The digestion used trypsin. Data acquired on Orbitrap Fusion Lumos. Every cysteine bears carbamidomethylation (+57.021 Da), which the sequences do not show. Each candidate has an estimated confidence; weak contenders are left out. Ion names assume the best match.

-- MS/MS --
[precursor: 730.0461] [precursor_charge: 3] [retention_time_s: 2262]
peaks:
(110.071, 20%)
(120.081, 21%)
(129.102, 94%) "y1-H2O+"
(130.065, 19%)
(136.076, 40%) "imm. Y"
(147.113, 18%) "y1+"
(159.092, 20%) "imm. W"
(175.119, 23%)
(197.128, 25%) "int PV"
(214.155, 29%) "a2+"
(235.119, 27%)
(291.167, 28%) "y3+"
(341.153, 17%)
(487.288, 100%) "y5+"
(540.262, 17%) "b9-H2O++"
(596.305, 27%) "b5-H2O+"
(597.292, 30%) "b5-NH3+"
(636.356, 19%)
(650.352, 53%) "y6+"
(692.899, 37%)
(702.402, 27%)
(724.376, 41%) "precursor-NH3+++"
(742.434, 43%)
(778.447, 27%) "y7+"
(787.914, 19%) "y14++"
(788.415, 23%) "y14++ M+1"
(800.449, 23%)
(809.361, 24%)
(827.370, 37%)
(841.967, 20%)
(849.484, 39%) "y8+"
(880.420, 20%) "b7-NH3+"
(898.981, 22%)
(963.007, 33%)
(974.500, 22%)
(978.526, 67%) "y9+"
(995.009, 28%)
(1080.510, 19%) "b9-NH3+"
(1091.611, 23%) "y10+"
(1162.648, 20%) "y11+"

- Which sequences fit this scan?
  QLKEDPWEAIEAKYPVGSK
Assignment confidence: 0.99
Alternative assignments: none in contention